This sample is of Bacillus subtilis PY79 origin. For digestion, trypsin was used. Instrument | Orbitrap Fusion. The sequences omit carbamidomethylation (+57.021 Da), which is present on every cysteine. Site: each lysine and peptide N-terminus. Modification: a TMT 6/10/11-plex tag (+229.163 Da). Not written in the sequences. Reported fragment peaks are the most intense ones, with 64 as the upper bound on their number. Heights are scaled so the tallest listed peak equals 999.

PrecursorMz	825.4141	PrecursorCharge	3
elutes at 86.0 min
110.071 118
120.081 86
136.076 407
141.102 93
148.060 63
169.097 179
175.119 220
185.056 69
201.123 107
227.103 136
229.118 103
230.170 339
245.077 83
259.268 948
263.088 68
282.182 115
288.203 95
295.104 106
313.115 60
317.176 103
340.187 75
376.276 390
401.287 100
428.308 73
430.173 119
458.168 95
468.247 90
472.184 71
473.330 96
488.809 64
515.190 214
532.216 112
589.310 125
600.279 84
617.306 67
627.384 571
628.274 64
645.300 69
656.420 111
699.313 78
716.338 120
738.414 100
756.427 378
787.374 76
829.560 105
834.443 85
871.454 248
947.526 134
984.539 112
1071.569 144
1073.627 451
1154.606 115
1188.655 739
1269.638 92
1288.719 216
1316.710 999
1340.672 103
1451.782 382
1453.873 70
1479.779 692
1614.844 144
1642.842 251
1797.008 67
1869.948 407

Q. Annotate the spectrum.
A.
148.060 → y1 +E
263.088 → y2 +D
829.560 → b3 +KIE
1073.627 → b5 +EN[+0.9840]
1188.655 → b6 +D
1316.710 → b7 +Q
1479.779 → b8 +Y
1642.842 → b9 +Y
245.077 → y2-18
1288.719 → a7
1451.782 → a8
1614.844 → a9
136.076 → imm(Y)
230.170 → whole tag

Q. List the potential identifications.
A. KIEEN[+0.9840]DQYYLDLLDDE
P(correct): 98%
Close rivals: none

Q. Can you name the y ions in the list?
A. y1 and y2.

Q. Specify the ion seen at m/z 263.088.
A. The peak at m/z 263.088 belongs to y2, i.e. the last 2 residues (DE), charge 1+.

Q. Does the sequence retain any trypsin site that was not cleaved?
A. 1 skipped, after K1.